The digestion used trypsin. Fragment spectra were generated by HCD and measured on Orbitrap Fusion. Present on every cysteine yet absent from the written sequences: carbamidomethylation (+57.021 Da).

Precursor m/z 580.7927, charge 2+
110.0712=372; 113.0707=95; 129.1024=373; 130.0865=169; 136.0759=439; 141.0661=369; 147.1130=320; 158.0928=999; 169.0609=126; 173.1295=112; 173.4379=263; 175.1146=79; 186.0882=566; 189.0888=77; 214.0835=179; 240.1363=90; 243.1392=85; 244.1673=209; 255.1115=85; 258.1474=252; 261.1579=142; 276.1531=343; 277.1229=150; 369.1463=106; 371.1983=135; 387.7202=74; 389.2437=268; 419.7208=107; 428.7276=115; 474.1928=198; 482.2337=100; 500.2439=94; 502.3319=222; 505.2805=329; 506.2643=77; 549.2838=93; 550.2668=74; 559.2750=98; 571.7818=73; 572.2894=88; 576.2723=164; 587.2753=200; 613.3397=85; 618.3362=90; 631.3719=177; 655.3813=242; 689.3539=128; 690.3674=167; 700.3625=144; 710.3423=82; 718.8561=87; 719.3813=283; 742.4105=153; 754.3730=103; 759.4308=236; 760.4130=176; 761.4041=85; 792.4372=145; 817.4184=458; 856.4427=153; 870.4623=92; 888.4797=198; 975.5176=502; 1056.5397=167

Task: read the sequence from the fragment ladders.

Precursor (2+) at m/z 580.7927: neutral mass 1159.571 Da.

We read the y series from the C-terminus, starting from water plus a proton (19.018):
y1 147.1130: +128.0952 = K
y2 276.1531: +129.0401 = E
y3 389.2437: +113.0906 = L/I
y4 502.3319: +113.0882 = L/I
y5 631.3719: +129.0400 = E
y6 759.4308: +128.0589 = Q
y7 888.4797: +129.0489 = E
y8 975.5176: +87.0379 = S
From the final y ion to the full peptide (MH+): 185.06 = possibly A + N, or G + Q (order not shown)

These steps get as far as [185.06 Da]SEQELLEK, leaving the gaps open. Any L could be I.

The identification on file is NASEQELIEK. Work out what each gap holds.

- NA: calculated 185.080, observed 185.06
Its calculated mass is 1159.572 Da, and the precursor gives 1159.571.

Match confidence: 0.99
What each peak is: 147.11 -> y_1+, 276.15 -> y_2+, 389.24 -> y_3+, 502.33 -> y_4+, 631.37 -> y_5+, 759.43 -> y_6+, 888.48 -> y_7+, 975.52 -> y_8+, 186.09 -> b_2+, 129.10 -> y_1-H2O+, 130.09 -> y_1-NH3+, 258.15 -> y_2-H2O+, 742.41 -> y_6-NH3+, 870.46 -> y_7-H2O+, 169.06 -> b_2-NH3+, 255.11 -> b_3-H2O+, 158.09 -> a_2+, 571.78 -> precursor-H2O++, 572.29 -> precursor-NH3++, 371.20 -> int(QEL)